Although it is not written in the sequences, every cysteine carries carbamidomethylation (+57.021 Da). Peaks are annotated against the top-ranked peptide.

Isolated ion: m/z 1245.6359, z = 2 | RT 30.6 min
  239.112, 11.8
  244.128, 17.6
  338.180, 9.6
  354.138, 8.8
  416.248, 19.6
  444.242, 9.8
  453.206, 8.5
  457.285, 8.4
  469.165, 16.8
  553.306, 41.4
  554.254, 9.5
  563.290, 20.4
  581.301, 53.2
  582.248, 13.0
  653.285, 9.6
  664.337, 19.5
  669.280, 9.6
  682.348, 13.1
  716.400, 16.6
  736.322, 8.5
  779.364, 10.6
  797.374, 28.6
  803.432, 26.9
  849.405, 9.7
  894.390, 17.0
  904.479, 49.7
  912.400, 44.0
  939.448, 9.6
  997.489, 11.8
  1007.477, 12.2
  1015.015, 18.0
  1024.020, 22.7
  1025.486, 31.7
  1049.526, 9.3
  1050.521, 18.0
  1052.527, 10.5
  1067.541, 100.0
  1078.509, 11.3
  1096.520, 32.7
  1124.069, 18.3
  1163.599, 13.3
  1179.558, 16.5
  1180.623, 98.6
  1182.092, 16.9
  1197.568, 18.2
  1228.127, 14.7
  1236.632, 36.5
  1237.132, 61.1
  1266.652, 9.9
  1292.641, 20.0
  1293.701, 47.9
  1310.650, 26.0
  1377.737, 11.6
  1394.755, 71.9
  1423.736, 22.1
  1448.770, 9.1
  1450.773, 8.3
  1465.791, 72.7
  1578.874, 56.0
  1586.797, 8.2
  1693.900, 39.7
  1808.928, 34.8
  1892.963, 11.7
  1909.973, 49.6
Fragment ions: y4 457.285, y7 +GTT 716.400, y8 +S 803.432, y9 +T 904.479, y10 +Y 1067.541, y11 +I 1180.623, y12 +I 1293.701, y13 +T 1394.755, y14 +A 1465.791, y15 +L 1578.874, y16 +D 1693.900, y17 +D 1808.928, y18 +T 1909.973, y19^2+ +H 1024.020, b2 +KD 244.128, b4 +SI 444.242, b5 +H 581.301, b6 +T 682.348, b7 +D 797.374, b8 +D 912.400, b9 +L 1025.486, b10 +A 1096.520, b11 +T 1197.568, b12 +I 1310.650, b13 +I 1423.736, b14 +Y 1586.797, b21^2+ 1124.069, y10-H2O 1049.526, y10-NH3 1050.521, y11-NH3 1163.599, y13-NH3 1377.737, y14-NH3 1448.770, y18-NH3 1892.963, y19-H2O^2+ 1015.015, b5-H2O 563.290, b6-H2O 664.337, b7-H2O 779.364, b8-H2O 894.390, b9-H2O 1007.477, b10-H2O 1078.509, b11-H2O 1179.558, b12-H2O 1292.641, a4 416.248, a5 553.306, a9 997.489, precursor-H2O^2+ 1236.632, precursor-NH3^2+ 1237.132, internal HT 239.112, internal SIH 338.180, internal HTD 354.138, internal DSIH 453.206, internal HTDD 469.165
Peptide call: KDSIHTDDLATIIYTSGTTGRPK (confidence 99%)
Modifications: none; Precursor error: -7.6 ppm; Intensity explained: 92%; Bonds covered: 16 of 22; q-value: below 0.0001; From protein: AMP-dependent synthetase and ligase (Fjoh_4728, A5FAN8); Residues: 167-189; Species: Flavobacterium johnsoniae; Precursor neutral mass: 2489.257 Da

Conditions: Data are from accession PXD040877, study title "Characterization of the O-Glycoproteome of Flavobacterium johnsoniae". The sample was sourced from Flavobacterium johnsoniae UW101. Sample conditions: strain: UW101; material: soluble fraction; extract: SDS-PAGE gel bands, trypsin digest. Cleaved with trypsin. Source instrument: Orbitrap Fusion Lumos.